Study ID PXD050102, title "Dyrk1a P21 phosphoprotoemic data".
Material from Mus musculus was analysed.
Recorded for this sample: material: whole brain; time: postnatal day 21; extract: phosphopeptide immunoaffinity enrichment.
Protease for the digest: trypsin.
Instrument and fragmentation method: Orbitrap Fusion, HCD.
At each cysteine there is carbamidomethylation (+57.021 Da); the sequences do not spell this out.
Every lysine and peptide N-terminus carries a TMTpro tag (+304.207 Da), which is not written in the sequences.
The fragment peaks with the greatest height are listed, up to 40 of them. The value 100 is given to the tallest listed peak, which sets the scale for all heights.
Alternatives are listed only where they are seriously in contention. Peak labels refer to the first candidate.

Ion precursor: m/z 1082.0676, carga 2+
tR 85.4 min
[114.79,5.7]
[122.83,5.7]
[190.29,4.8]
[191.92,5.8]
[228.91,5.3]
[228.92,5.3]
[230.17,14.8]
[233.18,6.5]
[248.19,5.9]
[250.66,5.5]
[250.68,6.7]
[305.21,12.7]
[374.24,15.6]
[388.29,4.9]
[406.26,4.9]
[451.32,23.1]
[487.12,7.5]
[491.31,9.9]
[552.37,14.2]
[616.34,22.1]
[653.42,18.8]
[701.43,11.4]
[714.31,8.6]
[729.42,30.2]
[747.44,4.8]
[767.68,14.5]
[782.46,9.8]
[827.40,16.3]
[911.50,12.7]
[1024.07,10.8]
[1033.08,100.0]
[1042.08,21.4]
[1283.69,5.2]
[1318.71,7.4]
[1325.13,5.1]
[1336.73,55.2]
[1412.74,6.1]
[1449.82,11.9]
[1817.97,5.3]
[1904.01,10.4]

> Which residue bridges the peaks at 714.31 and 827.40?
Gap of 113.09 observed, consistent with residue mass 113.08 for leucine or isoleucine (L/I).

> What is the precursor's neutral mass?
2162.121 Da, where the mass equals 2 times (m/z − 1.00728).

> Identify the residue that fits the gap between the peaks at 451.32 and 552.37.
The interval measures 101.05 and matches threonine (T), residue mass 101.05.

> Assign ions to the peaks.
305.21 whole tag, 451.32 y1, 552.37 y2, 616.34 b4-H3PO4, 653.42 y3, 714.31 b4, 729.42 b5-H3PO4, 782.46 y4, 827.40 b5, 911.50 y5, 1033.08 p-H3PO4²⁺, 1283.69 b10-H3PO4, 1318.71 y9-H2O, 1336.73 y9, 1412.74 b11-H3PO4, 1449.82 y10

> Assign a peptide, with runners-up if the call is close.
S(+79.97)GGQLPSLQEETTK, confident

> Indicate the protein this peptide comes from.
Family with sequence similarity 171, member A1 (Fam171a1, A2ATK9), residues 824 to 837.

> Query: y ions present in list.
y1, y2, y3, y4, y5, y9 and y10.